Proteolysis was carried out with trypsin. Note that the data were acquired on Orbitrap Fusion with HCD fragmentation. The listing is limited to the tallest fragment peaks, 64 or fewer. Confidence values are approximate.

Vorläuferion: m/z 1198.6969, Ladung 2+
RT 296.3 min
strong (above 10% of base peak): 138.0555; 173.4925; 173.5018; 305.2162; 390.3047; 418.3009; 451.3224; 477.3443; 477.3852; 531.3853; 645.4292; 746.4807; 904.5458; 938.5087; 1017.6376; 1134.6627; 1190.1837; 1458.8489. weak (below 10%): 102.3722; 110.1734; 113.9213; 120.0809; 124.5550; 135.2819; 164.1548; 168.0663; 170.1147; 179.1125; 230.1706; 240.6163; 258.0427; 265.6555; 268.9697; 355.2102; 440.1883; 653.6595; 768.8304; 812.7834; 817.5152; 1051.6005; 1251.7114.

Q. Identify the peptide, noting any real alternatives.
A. {"(+304.21)-IINTASIQSLIC(+57.02)NNVK(+304.21)": "confident, 99%"}

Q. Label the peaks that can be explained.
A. 305.2162 [intact tag], 390.3047 [a1+], 418.3009 [b1+], 451.3224 [y1+], 531.3853 [b2+], 645.4292 [b3+], 746.4807 [b4+], 817.5152 [b5+], 904.5458 [b6+], 938.5087 [y5+], 1017.6376 [b7+], 1051.6005 [y6+], 1190.1837 [parent-NH3++], 1251.7114 [y8+]

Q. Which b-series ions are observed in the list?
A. b1, b2, b3, b4, b5, b6 and b7.